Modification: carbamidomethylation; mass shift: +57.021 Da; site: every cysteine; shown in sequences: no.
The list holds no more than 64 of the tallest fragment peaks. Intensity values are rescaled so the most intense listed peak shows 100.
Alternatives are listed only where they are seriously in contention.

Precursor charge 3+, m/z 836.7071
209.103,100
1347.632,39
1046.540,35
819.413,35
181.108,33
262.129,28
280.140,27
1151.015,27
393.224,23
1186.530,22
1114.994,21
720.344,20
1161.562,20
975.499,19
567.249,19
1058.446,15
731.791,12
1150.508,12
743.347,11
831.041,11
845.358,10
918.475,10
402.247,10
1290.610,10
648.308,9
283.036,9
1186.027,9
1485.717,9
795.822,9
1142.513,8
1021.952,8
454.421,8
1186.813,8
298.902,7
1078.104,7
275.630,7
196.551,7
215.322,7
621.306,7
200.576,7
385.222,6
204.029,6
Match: HAALGENNCGHGEDAGVVCSANIR
Reliability: high
Other contenders: none
Molecular formula: C99H158N36O37S2; Theoretical neutral mass: 2507.1030 Da; Explained intensity: 78%; Bonds covered: 13 of 23; From protein: Soluble scavenger receptor cysteine-rich domain-containing protein SSC5D (LOC115573554, A0A671VY82); Taxon: Sparus aurata
Annotation: y3 at 402.247 | y6 at 720.344 | y7 at 819.413 | y8 at 918.475 | y9 at 975.499 | y10 at 1046.540 | y11 at 1161.562 | y12 at 1290.610 | y13 at 1347.632 | y20 2+ at 1058.446 | y21 2+ at 1114.994 | y22 2+ at 1150.508 | y23 2+ at 1186.027 | b2 at 209.103 | b3 at 280.140 | b4 at 393.224 | b14 2+ at 731.791 | b16 2+ at 795.822 | b17 2+ at 845.358 | y3-NH3 at 385.222 | b3-H2O at 262.129 | a2 at 181.108 | y22 2+ 13C at 1151.015 | y23 2+ 13C at 1186.530

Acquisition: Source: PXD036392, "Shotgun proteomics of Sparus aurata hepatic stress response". Source species: Sparus aurata. Label-free shotgun proteomics of gilthead seabream liver to characterise the hepatic stress response. Three separate trials (overcrowding, repeated net handling with air exposure, and hypoxia) each compared a control group with a challenged group in triplicate tanks, with two fish sampled per tank. Sample conditions: material: liver; trial: net handling; time: 45 days. Proteins were proteolysed with trypsin. Note that the instrument was Q Exactive.